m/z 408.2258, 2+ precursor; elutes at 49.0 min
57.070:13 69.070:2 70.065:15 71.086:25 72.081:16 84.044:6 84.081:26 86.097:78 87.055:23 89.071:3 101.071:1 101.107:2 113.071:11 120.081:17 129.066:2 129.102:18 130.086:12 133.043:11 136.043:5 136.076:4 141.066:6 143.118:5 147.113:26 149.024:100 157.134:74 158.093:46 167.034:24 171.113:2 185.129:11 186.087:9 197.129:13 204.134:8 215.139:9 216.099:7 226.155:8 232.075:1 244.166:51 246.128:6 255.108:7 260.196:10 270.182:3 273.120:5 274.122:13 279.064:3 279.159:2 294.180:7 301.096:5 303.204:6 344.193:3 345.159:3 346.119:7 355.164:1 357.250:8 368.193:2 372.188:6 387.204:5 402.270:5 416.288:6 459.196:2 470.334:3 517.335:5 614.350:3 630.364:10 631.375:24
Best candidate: (+57.02)-GAC(+57.02)LLPK
Assignment confidence: 0.70
Also possible: other 0.30
Fragment matches: y1 at 147.113, y2 at 244.166, y3 at 357.250, y4 at 470.334, y5 at 630.364, b2 at 186.087, b3 at 346.119, y1-H2O at 129.102, y1-NH3 at 130.086, y2-H2O at 226.155, a1 at 87.055, a2 at 158.093, AC(+57.02)L internal at 345.159, C(+57.02)LL internal at 387.204, imm. P at 70.065, imm. K-NH3 at 84.081, imm. L/I at 86.097, imm. K at 101.107, imm. C(cam) at 133.043

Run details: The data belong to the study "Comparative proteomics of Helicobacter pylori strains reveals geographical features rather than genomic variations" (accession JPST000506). Sample conditions: organism: Helicobacter pylori. Cleaved with trypsin.